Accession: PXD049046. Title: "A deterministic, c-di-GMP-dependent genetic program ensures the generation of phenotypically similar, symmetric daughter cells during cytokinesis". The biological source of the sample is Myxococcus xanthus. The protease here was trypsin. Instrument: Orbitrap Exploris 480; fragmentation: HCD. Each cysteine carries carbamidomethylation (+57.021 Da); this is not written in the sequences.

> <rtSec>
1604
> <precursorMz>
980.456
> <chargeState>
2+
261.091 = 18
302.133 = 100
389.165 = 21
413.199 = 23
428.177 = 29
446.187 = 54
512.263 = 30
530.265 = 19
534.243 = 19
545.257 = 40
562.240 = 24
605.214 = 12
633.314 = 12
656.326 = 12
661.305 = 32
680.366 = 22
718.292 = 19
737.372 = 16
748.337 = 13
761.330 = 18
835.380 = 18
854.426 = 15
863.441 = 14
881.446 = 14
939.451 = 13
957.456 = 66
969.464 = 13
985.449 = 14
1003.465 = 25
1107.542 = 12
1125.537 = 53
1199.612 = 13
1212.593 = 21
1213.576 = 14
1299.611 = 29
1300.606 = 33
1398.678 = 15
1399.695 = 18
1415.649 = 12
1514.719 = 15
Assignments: {"261.091": "b2", "302.133": "y3", "389.165": "y4", "428.177": "y5-18", "446.187": "y5", "534.243": "a5", "545.257": "y6", "562.240": "b5", "633.314": "a6", "661.305": "b6", "748.337": "b7", "761.330": "y8", "835.380": "b8", "939.451": "y10-18", "957.456": "y10", "985.449": "b10-18", "1003.465": "b10", "1107.542": "y12-18", "1125.537": "y12", "1212.593": "y13", "1299.611": "y14", "1300.606": "y14 13C", "1398.678": "y15", "1415.649": "b14", "1514.719": "b15"}
Proposed peptide: MEMGLVSSPAPVSEVGSGPE
Reliability: 0.99
Alternatives: none found
Explained intensity: 74% | Bond coverage: 11 of 19 | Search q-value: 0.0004 | Specificity: one end was not made by the enzyme